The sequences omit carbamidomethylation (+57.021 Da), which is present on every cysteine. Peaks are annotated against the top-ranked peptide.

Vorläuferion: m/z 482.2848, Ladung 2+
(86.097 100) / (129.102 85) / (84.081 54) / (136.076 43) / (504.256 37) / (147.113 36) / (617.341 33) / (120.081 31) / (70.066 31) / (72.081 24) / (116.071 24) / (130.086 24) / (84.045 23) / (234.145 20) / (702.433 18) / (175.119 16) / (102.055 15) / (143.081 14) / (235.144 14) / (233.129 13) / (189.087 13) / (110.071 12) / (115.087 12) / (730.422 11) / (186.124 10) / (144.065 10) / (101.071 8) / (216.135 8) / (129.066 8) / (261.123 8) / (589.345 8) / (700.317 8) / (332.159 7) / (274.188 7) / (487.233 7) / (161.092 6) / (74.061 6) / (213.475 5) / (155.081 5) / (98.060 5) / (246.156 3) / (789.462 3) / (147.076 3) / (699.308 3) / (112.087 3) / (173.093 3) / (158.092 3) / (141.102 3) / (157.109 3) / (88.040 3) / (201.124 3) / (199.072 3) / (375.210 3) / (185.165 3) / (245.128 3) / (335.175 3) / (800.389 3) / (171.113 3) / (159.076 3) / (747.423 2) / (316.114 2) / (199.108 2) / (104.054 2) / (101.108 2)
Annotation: 84.045 Imm-E-H2O; 84.081 Imm-K-NH3; 86.097 Imm-L/I; 101.108 Imm-K; 102.055 Imm-E; 112.087 Imm-R-NH3; 120.081 Imm-F; 129.102 y1-H2O; 130.086 y1-NH3; 147.113 y1; 216.135 y2-H2O; 234.145 y2; 375.210 b3; 487.233 b4-NH3; 504.256 b4; 589.345 y5; 617.341 b5; 702.433 a6; 730.422 b6; 789.462 y7-H2O
Peptide: RFAELLSK 95%
PTMs: none; Elemental formula: C44H74N12O12; Calculated mass: 962.5549 Da; Mass error: +0.1 ppm; Backbone bonds with an ion: 5 of 7; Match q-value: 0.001; Protein: diguanylate cyclase (SAMN04488557_3041, A0A1I7NRJ1); Observed mass: 962.555 Da; Residues the ladder does not order: R1-A3

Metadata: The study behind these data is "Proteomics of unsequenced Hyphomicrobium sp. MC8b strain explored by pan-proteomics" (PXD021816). The sample is from Hyphomicrobium sp. MC8b. Sample details: strain: MC8b; material: cells; medium: mineral minimal medium; time: exponential phase; genome: PRJEB40967. The enzyme used for digestion was trypsin. The mass spectrometer used for acquisition was Q Exactive HF.